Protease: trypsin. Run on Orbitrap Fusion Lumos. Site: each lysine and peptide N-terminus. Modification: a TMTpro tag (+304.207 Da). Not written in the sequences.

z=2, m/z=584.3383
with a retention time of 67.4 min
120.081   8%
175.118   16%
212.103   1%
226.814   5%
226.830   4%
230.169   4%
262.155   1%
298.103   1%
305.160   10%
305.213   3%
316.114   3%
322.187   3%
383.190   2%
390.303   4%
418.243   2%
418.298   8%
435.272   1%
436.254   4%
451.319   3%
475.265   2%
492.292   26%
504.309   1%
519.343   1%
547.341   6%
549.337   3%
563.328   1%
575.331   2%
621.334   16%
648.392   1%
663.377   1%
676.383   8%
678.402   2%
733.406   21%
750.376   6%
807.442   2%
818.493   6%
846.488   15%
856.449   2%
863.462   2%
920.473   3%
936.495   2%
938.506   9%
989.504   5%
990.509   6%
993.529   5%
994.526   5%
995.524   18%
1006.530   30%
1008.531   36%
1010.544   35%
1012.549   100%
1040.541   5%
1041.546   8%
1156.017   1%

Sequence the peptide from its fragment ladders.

The precursor ion at m/z 584.3383 carries charge 2+, so its neutral mass is 1166.662 Da.

Series: y; read from: C-terminus; start: water plus a proton (19.018):
y1 175.118: +156.100 = R
y2 322.187: +147.069 = F
y3 435.272: +113.085 = L/I
y4 492.292: +57.020 = G
y5 621.334: +129.042 = E
y6 750.376: +129.042 = E
From: last y ion; to: whole peptide (MH+); difference: 417.29 = L/I with the terminal +304.21

b ladder, starting at 1.007 for a proton, read from the N-terminus:
b1 418.298: +417.291 = L/I with the terminal +304.21
b2 547.341: +129.043 = E
b3 676.383: +129.042 = E
b4 733.406: +57.023 = G
b5 846.488: +113.082 = L/I
MH+ - H2O - last b ion: 303.17 = a gap that fits F + R (order open)

For the matched peptide, IEEGLFR, the calculated mass is 1166.662 Da. Note that the steps do not separate L from I.

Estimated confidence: 99%
Ions assigned: imm F = 120.081, y1 = 175.118, internal EEG-H2O = 298.103, y2-NH3 = 305.160, cleaved tag = 305.213, internal EEG = 316.114, y2 = 322.187, a1 = 390.303, y3-NH3 = 418.243, b1 = 418.298, y3 = 435.272, y4-NH3 = 475.265, y4 = 492.292, a2 = 519.343, b2 = 547.341, precursor-H2O 2+ = 575.331, y5 = 621.334, a3 = 648.392, b3 = 676.383, b4 = 733.406, y6 = 750.376, a5 = 818.493, b5 = 846.488